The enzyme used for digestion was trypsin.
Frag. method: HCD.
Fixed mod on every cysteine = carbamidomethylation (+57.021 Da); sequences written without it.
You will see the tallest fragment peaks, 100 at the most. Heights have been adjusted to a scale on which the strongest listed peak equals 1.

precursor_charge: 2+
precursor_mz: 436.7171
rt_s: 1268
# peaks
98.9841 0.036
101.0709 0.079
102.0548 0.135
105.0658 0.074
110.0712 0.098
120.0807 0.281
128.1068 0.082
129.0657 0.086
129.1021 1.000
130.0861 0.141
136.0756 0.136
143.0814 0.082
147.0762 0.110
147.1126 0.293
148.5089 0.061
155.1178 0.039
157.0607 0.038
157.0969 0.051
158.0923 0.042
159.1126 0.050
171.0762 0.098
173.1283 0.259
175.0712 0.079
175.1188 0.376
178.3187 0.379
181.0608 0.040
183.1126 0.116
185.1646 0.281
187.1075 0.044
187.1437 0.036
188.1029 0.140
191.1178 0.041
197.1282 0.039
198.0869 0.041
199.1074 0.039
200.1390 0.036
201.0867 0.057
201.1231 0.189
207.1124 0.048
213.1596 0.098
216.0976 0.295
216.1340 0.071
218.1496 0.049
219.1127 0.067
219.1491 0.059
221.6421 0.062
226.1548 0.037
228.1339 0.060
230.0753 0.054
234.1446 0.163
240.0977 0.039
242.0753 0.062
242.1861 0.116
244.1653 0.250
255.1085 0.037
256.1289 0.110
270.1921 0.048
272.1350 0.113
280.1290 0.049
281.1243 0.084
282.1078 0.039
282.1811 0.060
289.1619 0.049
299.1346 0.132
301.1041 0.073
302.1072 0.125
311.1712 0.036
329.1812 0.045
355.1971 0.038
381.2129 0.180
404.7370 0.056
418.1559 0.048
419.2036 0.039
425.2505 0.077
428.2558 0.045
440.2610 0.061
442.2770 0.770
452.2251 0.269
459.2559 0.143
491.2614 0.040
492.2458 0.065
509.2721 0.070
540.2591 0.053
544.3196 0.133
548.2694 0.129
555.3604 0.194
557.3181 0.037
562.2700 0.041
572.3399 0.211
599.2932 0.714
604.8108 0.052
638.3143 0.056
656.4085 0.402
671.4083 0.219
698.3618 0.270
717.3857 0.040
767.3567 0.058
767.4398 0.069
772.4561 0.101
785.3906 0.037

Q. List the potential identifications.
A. SSVFYNR
Probability correct: 99%

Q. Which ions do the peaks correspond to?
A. y1 (175.12), y2 (289.16), y3 (452.23), y4 (599.29), y5 (698.36), y6 (785.39), b2 (175.07), y1-NH3 (158.09), y2-NH3 (272.14), b2-H2O (157.06), b3-H2O (256.13), a2 (147.08), F immonium (120.08), Y immonium (136.08)
Probable co-eluting peptide: VLKAEEEQFSK, 3+, precursor 436.57. Ions: y1 (147.11), b2 (213.16), y2 (234.14), y3 (381.21), y4 (509.27), y5 (638.31), y6 (767.36)